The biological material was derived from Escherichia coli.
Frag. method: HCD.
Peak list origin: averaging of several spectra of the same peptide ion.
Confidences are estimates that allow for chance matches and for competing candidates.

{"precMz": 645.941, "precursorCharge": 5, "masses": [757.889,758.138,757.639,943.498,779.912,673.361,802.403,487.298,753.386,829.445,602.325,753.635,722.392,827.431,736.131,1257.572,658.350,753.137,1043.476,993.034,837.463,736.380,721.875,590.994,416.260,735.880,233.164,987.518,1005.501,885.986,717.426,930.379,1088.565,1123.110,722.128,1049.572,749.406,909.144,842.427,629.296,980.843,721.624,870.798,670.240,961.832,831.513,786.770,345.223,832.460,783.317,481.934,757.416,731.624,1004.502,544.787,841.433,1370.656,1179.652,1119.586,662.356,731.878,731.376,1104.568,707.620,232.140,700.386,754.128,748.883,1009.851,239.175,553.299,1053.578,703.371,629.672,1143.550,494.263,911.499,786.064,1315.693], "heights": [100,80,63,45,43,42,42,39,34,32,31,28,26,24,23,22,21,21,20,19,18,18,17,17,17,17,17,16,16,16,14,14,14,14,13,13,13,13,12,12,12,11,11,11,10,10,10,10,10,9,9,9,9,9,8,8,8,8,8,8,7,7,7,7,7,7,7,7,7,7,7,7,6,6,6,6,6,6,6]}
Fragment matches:
| m/z | ion |
|---|---|
| 232.14 | y2+ |
| 345.22 | y3+ |
| 416.26 | y4+ |
| 481.93 | y14+++ |
| 487.30 | y5+ |
| 494.26 | y10++ |
| 544.79 | y11++ |
| 553.30 | y16+++ |
| 590.99 | y17+++ |
| 602.33 | y6+ |
| 658.35 | y13++ |
| 662.36 | y19+++ |
| 673.36 | y7+ |
| 722.39 | y14++ |
| 779.91 | y15++ |
| 786.77 | y22+++ |
| 802.40 | y8+ |
| 829.45 | y16++ |
| 832.46 | y23+++ |
| 870.80 | y24+++ |
| 885.99 | y17++ |
| 909.14 | y25+++ |
| 943.50 | y18++ |
| 961.83 | y27+++ |
| 980.84 | y28+++ |
| 987.52 | y10+ |
| 993.03 | y19++ |
| 1004.50 | b19-NH3++ |
| 1009.85 | y29+++ |
| 1049.57 | y20++ |
| 1088.57 | y11+ |
| 1123.11 | y21++ |
| 1179.65 | y22++ |
| 1315.69 | y13+ |
Leading candidate: VVSGGTDN[+0.9840]HLFLVDLVDKNLTGKEADAALGR
Estimated probability: 99%
Cleavages seen: 25 of 30
Source protein: Serine hydroxymethyltransferase (glyA, P0A825)
Position in protein: 309-339
Order not fixed by the main ion series: G5-T6, N19-L20, G22-K23, G30-R31